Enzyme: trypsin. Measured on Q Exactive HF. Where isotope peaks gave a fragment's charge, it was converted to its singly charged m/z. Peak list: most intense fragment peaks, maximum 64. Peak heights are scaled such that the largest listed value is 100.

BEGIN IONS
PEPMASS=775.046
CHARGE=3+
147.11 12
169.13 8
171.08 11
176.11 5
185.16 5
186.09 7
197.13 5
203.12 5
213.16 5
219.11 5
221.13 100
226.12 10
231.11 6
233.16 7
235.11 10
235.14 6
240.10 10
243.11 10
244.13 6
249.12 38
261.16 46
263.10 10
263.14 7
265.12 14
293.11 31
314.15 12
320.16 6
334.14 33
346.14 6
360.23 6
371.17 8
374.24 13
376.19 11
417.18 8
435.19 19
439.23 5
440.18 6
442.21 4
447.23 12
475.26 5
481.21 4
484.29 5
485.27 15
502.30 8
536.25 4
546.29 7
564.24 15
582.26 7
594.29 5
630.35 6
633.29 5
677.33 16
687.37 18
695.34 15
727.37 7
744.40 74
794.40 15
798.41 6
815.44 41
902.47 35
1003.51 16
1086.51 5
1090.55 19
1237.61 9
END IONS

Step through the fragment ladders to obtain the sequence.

At charge 3+, a precursor m/z of 775.046 gives a neutral mass of 2322.116 Da.

From the C-terminus, the y series, with water plus one proton (19.018) as its origin:
y1 147.11: +128.09 = K
y2 261.16: +114.05 = N
y3 374.24: +113.08 = L/I
y4 502.30: +128.06 = Q
y5 630.35: +128.05 = Q
y6 687.37: +57.02 = G
y7 744.40: +57.03 = G
y8 815.44: +71.04 = A
y9 902.47: +87.03 = S
y10 1003.51: +101.04 = T
y11 1090.55: +87.04 = S
y12 1237.61: +147.06 = F
What remains between the final y ion and the whole peptide (MH+)? 1085.51 = residues left unassigned

b ladder as read from the N-terminus, with a proton (1.007) as the base:
b2 249.12: +248.11 = a gap, perhaps F + T
b3 320.16: +71.04 = A
b4 435.19: +115.03 = D
b5 582.26: +147.07 = F
b6 695.34: +113.08 = L/I
b7 794.40: +99.06 = V
b9 1086.51: +292.11 = a gap, perhaps E + Y

Together the steps give [gap 248.11]ADFLV[gap 292.11]FSTSAGGQQLNK, with each open stretch written as its mass. Each L may be isoleucine.

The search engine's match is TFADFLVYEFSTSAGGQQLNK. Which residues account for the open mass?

248.11: TF, 248.116 by calculation
292.11: YE, 292.106 by calculation
Its calculated mass is 2322.117 Da, and the precursor gives 2322.116.

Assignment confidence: 99%
What each peak is: y1 (147.11), int(LV-CO) (185.16), int(GQ) (186.09), int(LV) (213.16), int(FA) (219.11), a2 (221.13), b2-H2O (231.11), int(FS) (235.11), int(VY-CO) (235.14), int(GGQ) (243.11), y2-NH3 (244.13), b2 (249.12), y2 (261.16), int(DF) (263.10), int(VY) (263.14), int(YE-CO) (265.12), int(YE) (293.11), int(GQQ) (314.15), b3 (320.16), int(FAD) (334.14), int(FLV) (360.23), int(GGQQ) (371.17), y3 (374.24), int(DFL) (376.19), b4-H2O (417.18), b4 (435.19), int(YEF) (440.18), int(ADFL) (447.23), int(DFLV) (475.26), int(FADF) (481.21), y4-H2O (484.29), y4-NH3 (485.27), y4 (502.30), b5-H2O (564.24), b5 (582.26), y5 (630.35), b6-H2O (677.33), y6 (687.37), b6 (695.34), y7-NH3 (727.37), y7 (744.40), b7 (794.40), y8-NH3 (798.41), y8 (815.44), y9 (902.47), y10 (1003.51), b9 (1086.51), y11 (1090.55), y12 (1237.61)